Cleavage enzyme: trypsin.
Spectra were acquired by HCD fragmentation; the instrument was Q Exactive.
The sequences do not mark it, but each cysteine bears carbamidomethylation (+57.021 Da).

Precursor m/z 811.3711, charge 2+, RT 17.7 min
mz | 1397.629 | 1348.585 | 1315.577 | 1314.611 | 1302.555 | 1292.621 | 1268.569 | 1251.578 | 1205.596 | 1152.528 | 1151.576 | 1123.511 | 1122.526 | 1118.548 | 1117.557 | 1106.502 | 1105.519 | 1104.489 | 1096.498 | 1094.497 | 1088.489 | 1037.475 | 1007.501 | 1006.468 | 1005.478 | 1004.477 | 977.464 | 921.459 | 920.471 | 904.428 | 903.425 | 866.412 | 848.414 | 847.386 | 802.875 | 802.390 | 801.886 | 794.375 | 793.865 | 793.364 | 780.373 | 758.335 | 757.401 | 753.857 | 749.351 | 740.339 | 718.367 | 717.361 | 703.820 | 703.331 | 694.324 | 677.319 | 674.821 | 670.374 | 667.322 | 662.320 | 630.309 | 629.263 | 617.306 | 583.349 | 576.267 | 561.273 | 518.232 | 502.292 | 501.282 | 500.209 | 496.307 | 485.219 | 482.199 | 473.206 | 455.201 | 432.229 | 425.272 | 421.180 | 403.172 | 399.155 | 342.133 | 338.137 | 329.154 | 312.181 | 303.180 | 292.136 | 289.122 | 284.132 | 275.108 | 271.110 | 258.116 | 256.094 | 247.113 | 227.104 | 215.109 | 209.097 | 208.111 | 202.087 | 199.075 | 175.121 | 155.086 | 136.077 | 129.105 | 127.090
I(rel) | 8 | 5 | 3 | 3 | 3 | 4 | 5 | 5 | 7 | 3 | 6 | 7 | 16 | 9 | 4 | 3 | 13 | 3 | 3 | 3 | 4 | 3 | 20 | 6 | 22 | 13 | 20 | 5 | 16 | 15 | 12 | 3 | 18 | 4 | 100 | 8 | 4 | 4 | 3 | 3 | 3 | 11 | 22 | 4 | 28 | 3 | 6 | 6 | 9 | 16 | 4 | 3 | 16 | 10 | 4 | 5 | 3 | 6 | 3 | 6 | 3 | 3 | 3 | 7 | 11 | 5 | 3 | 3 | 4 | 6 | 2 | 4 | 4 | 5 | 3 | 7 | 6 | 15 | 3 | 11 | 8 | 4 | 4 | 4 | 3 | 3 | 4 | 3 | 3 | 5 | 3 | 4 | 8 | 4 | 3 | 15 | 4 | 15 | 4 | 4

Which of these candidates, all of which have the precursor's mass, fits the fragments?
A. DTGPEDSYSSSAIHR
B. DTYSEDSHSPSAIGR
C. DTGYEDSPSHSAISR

Chosen: A (DTGPEDSYSSSAIHR). Matched b and y fragment ions: 12 for A, 3 for B and 6 for C.

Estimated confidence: secure
Peak annotations: 757.401 -> y7 | 1007.501 -> y9 | 703.331 -> y13++ | 674.821 -> y12++ | 1122.526 -> y10 | 920.471 -> y8 | 175.121 -> y1 | 338.137 -> SYS internal | 136.077 -> immonium Y | 1105.519 -> y10-NH3 | 312.181 -> y2 | 670.374 -> y6 | 399.155 -> GPED internal | 342.133 -> PED internal | 583.349 -> y5 | 1251.578 -> y11 | 500.209 -> b5 | 425.272 -> y3 | 482.199 -> b5-H2O | 753.857 -> y14++ | 694.324 -> y13-H2O++ | 199.075 -> b2-H2O | 496.307 -> y4 | 256.094 -> b3-H2O